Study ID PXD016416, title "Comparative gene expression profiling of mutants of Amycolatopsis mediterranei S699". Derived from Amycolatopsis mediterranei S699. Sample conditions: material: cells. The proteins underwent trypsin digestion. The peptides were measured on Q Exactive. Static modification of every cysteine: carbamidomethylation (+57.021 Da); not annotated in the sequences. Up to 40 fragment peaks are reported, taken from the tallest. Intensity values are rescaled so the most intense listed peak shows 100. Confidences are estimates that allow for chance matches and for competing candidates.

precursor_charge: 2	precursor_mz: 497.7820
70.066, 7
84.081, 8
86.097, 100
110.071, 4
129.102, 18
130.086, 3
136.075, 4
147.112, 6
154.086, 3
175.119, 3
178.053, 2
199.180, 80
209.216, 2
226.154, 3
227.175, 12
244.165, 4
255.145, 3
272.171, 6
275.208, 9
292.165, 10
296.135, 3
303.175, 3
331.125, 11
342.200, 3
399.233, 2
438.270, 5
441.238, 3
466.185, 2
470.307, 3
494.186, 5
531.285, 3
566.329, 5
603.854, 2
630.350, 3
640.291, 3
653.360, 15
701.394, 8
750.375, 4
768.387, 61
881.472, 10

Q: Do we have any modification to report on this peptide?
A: The answer is no.

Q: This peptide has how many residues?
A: 9 amino acid residues.

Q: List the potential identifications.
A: LIDSGAYKK
ID confidence: high, 99%

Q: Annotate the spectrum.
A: K-17 immonium 84.081, L/I immonium 86.097, y1-18 129.102, y1-17 130.086, Y immonium 136.075, y1 147.112, a2 199.180, b2 227.175, y2 275.208, internal YK 292.165, internal DSGA 331.125, b3 342.200, y3 438.270, y8(2+) 441.238, y5 566.329, y6 653.360, y7-18 750.375, y7 768.387, y8 881.472

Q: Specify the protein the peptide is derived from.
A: ABC transporter substrate-binding protein (RAM_47230, A0A9R0P7T3), residues 269 to 277.

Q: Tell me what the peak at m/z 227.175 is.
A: The annotation at m/z 227.175 is b2, which stands for the first 2 residues (LI), charge 1+.